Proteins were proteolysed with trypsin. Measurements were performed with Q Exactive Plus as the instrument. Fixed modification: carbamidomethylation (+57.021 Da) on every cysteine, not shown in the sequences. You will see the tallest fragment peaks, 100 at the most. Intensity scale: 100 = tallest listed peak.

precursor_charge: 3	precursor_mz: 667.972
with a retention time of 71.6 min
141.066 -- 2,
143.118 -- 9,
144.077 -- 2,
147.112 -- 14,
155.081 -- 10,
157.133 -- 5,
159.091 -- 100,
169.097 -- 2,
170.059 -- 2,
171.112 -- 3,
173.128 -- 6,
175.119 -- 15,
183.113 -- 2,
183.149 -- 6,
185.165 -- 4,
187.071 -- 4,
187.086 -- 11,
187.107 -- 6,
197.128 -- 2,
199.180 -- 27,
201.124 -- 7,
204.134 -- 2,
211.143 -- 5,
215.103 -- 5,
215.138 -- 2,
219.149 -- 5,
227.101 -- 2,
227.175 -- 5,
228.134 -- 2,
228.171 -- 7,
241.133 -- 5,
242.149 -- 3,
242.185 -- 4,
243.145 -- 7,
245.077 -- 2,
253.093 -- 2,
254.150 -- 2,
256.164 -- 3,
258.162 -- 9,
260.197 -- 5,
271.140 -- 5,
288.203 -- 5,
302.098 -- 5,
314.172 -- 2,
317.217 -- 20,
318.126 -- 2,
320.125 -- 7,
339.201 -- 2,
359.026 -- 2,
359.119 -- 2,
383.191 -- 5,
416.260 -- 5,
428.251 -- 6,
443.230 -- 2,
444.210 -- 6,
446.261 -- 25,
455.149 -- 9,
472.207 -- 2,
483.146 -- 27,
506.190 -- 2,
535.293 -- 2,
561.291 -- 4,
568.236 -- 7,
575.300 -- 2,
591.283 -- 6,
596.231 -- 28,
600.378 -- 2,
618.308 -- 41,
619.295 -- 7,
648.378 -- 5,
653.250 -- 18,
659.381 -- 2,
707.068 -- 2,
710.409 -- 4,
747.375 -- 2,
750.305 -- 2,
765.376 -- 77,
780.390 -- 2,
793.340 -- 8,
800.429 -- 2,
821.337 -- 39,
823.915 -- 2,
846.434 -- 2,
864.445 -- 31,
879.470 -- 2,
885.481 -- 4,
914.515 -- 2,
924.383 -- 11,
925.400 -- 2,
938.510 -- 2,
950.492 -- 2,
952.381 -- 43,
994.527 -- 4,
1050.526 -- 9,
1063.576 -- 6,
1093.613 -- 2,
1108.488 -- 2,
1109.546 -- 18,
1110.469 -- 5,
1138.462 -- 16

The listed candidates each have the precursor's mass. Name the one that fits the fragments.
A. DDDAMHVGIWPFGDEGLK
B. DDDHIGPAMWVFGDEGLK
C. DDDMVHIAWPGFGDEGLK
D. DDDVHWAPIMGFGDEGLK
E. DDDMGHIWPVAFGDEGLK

Candidate B. The b and y ions that match come to 8 for A, 18 for B, 8 for C, 8 for D and 8 for E.

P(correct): 99%
Fragment ions:
  143.118 internal IG-CO
  147.112 y1
  155.081 internal GP
  159.091 imm(W)
  169.097 internal PA
  171.112 internal IG
  187.071 internal EG
  242.185 y2-H2O
  245.077 internal DE
  253.093 internal DH
  260.197 y2
  302.098 internal GDE
  317.217 y3
  318.126 b6-H2O 2+
  320.125 internal FGD
  339.201 internal IGPA
  359.119 internal GDEG
  383.191 y7 2+
  428.251 y4-H2O
  446.261 y4
  455.149 a4
  483.146 b4
  561.291 y5
  568.236 a5
  591.283 y10 2+
  596.231 b5
  618.308 y6
  653.250 b6
  750.305 b7
  765.376 y7
  821.337 b8
  846.434 y8-H2O
  864.445 y8
  924.383 a9
  952.381 b9
  1050.526 y9
  1110.469 a10
  1138.462 b10